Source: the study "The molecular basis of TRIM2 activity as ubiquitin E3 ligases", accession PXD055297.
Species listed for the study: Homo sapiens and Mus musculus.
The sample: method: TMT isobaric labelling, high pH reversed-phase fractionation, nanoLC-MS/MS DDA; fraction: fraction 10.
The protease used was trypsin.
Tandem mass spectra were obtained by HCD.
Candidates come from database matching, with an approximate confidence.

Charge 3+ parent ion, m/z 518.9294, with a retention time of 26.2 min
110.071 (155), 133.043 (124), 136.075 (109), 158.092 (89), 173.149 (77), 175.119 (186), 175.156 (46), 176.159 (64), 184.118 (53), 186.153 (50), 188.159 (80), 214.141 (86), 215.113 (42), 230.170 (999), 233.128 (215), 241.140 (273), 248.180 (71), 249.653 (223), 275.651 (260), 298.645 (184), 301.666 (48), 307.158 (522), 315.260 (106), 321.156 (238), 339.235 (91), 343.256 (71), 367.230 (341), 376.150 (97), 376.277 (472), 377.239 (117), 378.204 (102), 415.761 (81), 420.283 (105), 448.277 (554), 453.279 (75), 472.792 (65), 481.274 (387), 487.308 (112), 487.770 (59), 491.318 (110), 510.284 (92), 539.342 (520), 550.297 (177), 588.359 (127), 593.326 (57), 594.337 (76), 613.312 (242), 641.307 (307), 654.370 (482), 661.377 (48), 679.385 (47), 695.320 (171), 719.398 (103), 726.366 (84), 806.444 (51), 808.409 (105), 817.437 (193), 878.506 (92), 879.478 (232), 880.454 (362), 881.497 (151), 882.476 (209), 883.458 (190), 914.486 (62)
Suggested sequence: (+229.16)-HNC(+57.02)PYDYK(+229.16) (secure)
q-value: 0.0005; Observed mass: 1553.766 Da; Order not fixed by the main ion series: none
What each peak is:
110.071 155 H immonium
133.043 124 C(cam) immonium
136.075 109 Y immonium
158.092 89 unknown
173.149 77 unknown
175.119 186 unknown
175.156 46 unknown
176.159 64 unknown
184.118 53 b1++
186.153 50 unknown
188.159 80 unknown
214.141 86 unknown
215.113 42 unknown
230.170 999 whole tag
233.128 215 unknown
241.140 273 b2++
248.180 71 unknown
249.653 223 unknown
275.651 260 unknown
298.645 184 unknown
301.666 48 unknown
307.158 522 unknown
315.260 106 unknown
321.156 238 b3++
339.235 91 a1
343.256 71 unknown
367.230 341 b1
376.150 97 internal PYD
376.277 472 y1
377.239 117 unknown
378.204 102 unknown
415.761 81 unknown
420.283 105 unknown
448.277 554 unknown
453.279 75 a2
472.792 65 unknown
481.274 387 b2
487.308 112 unknown
487.770 59 unknown
491.318 110 unknown
510.284 92 unknown
539.342 520 y2
550.297 177 unknown
588.359 127 unknown
593.326 57 unknown
594.337 76 unknown
613.312 242 a3
641.307 307 b3
654.370 482 y3
661.377 48 unknown
679.385 47 unknown
695.320 171 unknown
719.398 103 unknown
726.366 84 unknown
806.444 51 unknown
808.409 105 unknown
817.437 193 y4
878.506 92 unknown
879.478 232 unknown
880.454 362 unknown
881.497 151 unknown
882.476 209 unknown
883.458 190 unknown
914.486 62 y5